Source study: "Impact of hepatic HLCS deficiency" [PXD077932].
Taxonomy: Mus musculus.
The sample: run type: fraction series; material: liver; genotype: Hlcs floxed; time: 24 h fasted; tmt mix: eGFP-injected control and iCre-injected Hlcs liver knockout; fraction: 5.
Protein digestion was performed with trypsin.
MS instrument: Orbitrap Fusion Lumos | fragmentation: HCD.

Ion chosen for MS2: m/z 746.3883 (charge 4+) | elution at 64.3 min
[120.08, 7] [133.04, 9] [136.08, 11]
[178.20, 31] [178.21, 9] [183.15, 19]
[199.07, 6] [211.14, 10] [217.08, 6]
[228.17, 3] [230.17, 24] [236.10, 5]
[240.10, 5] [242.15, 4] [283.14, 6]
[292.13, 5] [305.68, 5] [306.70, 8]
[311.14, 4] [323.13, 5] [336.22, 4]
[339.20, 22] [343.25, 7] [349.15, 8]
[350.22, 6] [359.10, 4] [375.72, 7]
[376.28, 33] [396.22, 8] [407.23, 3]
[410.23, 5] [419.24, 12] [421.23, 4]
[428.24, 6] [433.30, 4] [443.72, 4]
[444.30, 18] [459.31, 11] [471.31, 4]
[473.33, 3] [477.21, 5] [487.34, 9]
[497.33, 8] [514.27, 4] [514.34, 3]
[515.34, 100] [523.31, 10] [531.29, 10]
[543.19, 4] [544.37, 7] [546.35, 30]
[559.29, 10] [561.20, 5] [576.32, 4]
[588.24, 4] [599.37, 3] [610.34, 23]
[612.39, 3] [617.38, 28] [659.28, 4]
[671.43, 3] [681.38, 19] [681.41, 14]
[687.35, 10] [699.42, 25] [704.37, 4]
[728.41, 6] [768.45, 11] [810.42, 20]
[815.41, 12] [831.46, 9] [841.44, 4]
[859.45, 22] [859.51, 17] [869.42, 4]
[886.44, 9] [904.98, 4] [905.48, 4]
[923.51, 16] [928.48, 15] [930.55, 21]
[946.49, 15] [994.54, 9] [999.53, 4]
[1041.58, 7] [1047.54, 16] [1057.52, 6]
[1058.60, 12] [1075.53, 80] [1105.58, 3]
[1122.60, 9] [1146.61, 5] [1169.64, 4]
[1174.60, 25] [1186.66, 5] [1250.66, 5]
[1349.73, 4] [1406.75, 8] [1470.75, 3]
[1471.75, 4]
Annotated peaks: 133.04 [imm C(cam)], 136.08 [imm Y], 183.15 [int PL-CO], 199.07 [int SE-H2O], 211.14 [int PL], 217.08 [int SE], 230.17 [cleaved tag], 242.15 [int LQ], 292.13 [int YQ], 305.68 [y3++], 339.20 [int PLQ], 343.25 [b1], 349.15 [int QGY], 376.28 [y1], 396.22 [int PLQG], 444.30 [b2], 459.31 [y2-CH4SO], 477.21 [int QGYQ], 487.34 [a3], 497.33 [b3-H2O], 515.34 [b3], 523.31 [y2], 546.35 [y3-CH4SO], 559.29 [int PLQGY], 561.20 [int PSC[+57.0215]SE], 610.34 [y3], 612.39 [b4], 617.38 [y4-CH4SO], 671.43 [a5], 681.38 [y4], 681.41 [b5-H2O], 687.35 [int PLQGYQ], 699.42 [b5], 810.42 [y5], 831.46 [a6], 841.44 [b6-H2O], 859.45 [b6], 859.51 [y6-CH4SO], 904.98 [y14++], 905.48 [y14++ M+1], 923.51 [y6], 928.48 [b7-H2O], 930.55 [y7-CH4SO], 946.49 [b7], 994.54 [y7], 1047.54 [a8], 1057.52 [b8-H2O], 1058.60 [y8-CH4SO], 1075.53 [b8], 1105.58 [y8-NH3], 1122.60 [y8], 1146.61 [a9], 1174.60 [b9], 1186.66 [y9-CH4SO], 1250.66 [y9], 1349.73 [y10-CH4SO], 1406.75 [y11-CH4SO], 1470.75 [y11], 1471.75 [y11 M+1]
Assignment: [+229.1629]-LTAPSC[+57.0215]SEVPLQGYQQALEASM[+15.9949]K[+229.1629]
ID confidence: confident
Mods: a TMT 6/10/11-plex tag on the N-terminus, carbamidomethylation on C6, oxidation on M22 and a TMT 6/10/11-plex tag on K23; Share of listed intensity explained: 77%; Backbone bonds with an ion: 19 of 22; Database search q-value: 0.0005; Protein match: Enoyl-[acyl-carrier-protein] reductase, mitochondrial (Mecr, Q9DCS3); Location: 340-362; Observed mass: 2981.524 Da; Order not shown by the fragments: P10-Q12, G13-Y14